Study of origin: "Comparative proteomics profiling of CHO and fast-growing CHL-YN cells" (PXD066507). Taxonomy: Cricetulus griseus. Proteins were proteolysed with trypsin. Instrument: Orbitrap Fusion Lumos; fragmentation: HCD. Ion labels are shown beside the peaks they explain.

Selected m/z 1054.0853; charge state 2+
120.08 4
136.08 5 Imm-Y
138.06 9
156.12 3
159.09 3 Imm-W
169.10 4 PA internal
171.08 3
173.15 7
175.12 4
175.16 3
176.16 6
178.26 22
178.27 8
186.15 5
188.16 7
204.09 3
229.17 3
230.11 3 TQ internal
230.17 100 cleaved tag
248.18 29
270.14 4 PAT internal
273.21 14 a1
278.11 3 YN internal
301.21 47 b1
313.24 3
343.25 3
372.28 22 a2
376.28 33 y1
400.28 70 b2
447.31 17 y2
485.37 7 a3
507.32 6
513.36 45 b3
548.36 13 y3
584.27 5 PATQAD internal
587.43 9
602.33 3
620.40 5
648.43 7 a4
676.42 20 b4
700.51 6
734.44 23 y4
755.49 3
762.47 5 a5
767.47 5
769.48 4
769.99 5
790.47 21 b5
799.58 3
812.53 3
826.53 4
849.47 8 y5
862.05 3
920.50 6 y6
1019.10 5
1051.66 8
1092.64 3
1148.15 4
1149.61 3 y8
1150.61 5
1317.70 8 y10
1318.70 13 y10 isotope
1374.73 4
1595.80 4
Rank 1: [TMT6plex]-AVIYNPATQADWTAK[TMT6plex]
Reliability: 99%
Monoisotopic mass: 2106.1515 Da; Precursor error: +2.1 ppm; Matched intensity: 70%; Bond coverage: 12 of 14; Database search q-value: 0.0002; From protein: Myosin-10 (Myh10, A0A8C2MF92); Location: 19-33; Observed mass: 2106.156 Da; Order not shown by the fragments: P6-A7, T8-Q9